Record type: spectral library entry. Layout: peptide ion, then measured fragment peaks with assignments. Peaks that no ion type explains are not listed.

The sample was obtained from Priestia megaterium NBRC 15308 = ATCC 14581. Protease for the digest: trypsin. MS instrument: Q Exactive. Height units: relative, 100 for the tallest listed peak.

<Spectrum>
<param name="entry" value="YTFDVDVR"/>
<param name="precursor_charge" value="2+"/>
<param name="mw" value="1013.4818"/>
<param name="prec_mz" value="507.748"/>
<mz>72.0814 74.0606 120.0808 136.0757 158.0922 175.1190 237.1233 247.1064 257.1615 265.1171 274.1871 389.2147 488.2845 603.3060 750.3769</mz>
<h>19 2 34 100 3 14 38 7 3 6 59 3 2 3 2</h>
<assignment>"V immonium" "T immonium" "F immonium" "Y immonium" "y1-NH3" "y1" "a2" "b2-H2O" "y2-NH3" "b2" "y2" "y3" "y4" "y5" "y6"</assignment>
</Spectrum>
Conf.: very strong, 99%

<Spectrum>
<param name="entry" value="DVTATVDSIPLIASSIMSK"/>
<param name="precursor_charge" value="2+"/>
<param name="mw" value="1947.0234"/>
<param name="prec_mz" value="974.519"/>
<mz>145.0971 147.1128 155.0815 173.0920 173.1283 183.1127 183.1489 187.1075 201.1233 211.1440 215.1025 234.1445 256.1288 274.1394 298.1398 316.1499 324.2276 365.1854 369.1755 387.1866 395.2650 470.2231 478.2690 482.2982 488.2334 565.3007 569.2891 634.3209 652.3317 723.3698 836.4534 1028.5807 1046.5907 1159.6791 1246.7035 1361.7362 1460.8066 1561.8567</mz>
<h>8 5 5 17 10 11 13 47 12 25 31 17 32 9 71 31 20 22 33 11 16 40 10 9 12 15 16 5 27 32 11 7 100 9 6 18 5 5</h>
<assignment>"internal TA-CO" "y1" "internal TA-H2O" "internal TA" "internal VT-CO" "internal VT-H2O" "internal IP-CO" "a2" "internal VT" "internal IP" "b2" "y2" "internal TAT-H2O" "internal TAT" "b3-H2O" "b3" "internal IPL" "y3" "b4-H2O" "b4" "internal PLIA" "b5-H2O" "y4" "internal PLIAS" "b5" "y5" "b6-H2O" "y6-H2O" "y6" "y7" "y8" "y10-H2O" "y10" "y11" "y12" "y13" "y14" "y15"</assignment>
</Spectrum>
Conf.: very strong, 99%

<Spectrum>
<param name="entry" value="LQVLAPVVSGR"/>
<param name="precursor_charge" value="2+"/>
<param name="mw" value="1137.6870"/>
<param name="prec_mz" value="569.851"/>
<mz>84.0449 86.0969 101.0715 112.0872 157.1341 158.0927 169.0968 169.1336 175.1192 185.1282 185.1647 187.1076 197.1279 200.1390 213.1593 214.1550 225.1234 228.1337 242.1497 284.1956 296.1963 307.6854 319.1734 323.2076 324.1910 341.2181 367.2339 418.2393 614.3621 685.3972 798.4788 897.5428</mz>
<h>4 100 3 2 2 1 2 4 5 4 4 10 7 3 4 1 22 3 65 3 5 1 2 2 5 8 2 3 24 10 10 7</h>
<assignment>"Q-NH3 immonium" "L/I immonium" "Q immonium" "R-NH3 immonium" "internal LA-CO" "y1-NH3" "internal AP" "internal PV-CO" "y1" "internal LA" "internal VL-CO" "internal VS" "internal PV" "internal QV-CO" "internal VL" "a2" "b2-NH3" "internal QV" "b2" "internal VLA" "internal PVV" "y6²⁺" "y3" "b3-H2O" "b3-NH3" "b3" "internal APVV" "y4" "y6" "y7" "y8" "y9"</assignment>
</Spectrum>
Conf.: very strong, 99%